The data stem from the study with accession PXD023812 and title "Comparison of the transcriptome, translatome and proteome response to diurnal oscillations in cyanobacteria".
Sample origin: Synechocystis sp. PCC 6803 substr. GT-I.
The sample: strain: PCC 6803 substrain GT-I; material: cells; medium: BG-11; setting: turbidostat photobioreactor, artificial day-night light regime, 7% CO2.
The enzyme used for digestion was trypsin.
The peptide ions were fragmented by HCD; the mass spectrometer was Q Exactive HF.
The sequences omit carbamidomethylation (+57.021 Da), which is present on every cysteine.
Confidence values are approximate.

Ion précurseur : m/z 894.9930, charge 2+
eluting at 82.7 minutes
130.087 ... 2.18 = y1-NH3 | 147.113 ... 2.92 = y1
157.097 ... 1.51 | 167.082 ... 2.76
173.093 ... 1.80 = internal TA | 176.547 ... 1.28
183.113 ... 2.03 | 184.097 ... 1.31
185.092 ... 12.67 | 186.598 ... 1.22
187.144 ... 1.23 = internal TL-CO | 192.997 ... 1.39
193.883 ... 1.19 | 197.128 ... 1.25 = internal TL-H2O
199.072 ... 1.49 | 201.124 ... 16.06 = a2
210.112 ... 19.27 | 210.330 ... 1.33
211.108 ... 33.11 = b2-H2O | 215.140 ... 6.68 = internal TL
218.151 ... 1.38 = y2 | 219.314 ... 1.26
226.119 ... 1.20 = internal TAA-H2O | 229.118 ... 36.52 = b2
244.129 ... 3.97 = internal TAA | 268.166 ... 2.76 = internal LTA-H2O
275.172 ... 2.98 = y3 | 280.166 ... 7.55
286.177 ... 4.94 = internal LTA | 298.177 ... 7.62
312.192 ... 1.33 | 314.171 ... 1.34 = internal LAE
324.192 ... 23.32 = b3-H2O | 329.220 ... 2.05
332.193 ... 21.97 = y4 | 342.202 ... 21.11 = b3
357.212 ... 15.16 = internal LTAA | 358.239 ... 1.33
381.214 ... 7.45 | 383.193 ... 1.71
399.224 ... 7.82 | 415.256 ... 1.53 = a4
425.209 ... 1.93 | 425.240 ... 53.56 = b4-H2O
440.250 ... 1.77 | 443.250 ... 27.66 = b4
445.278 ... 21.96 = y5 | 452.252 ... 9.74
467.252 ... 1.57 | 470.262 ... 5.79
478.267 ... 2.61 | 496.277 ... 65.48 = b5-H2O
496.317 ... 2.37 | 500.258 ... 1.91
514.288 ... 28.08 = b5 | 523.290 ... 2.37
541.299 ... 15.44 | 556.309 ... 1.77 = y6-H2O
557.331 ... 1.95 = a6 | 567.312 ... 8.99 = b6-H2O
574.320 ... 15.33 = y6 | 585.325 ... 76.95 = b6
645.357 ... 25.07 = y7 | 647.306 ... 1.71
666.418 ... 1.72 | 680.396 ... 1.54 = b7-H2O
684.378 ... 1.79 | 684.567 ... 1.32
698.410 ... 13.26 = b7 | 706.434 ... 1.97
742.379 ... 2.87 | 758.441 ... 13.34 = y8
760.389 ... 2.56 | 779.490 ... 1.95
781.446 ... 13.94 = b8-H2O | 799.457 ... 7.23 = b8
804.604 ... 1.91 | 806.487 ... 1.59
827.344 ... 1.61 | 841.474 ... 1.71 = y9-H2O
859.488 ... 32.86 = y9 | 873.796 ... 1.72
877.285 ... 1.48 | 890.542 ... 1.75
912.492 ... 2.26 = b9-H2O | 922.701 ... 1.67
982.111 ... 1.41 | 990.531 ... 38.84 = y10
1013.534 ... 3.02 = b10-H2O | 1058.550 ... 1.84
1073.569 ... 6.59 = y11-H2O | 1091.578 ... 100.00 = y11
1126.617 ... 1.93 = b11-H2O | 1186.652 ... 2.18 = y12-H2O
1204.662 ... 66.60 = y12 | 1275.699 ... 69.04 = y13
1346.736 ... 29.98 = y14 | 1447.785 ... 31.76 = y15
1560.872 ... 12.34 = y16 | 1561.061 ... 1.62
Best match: [Delta:H(2)C(2)]-TTLTAAITMTLAELGGAK
Conf.: very likely
Modified residues: an acetaldehyde adduct on the N-terminus
Matched intensity: 86%
Bonds covered: 16 of 17
Protein match: Elongation factor Tu (tuf, P74227)
Position in protein: 26-43
Protein's organism: Synechocystis sp.
Neutral mass: 1787.971 Da
Order not fixed by the main ion series: T1-T2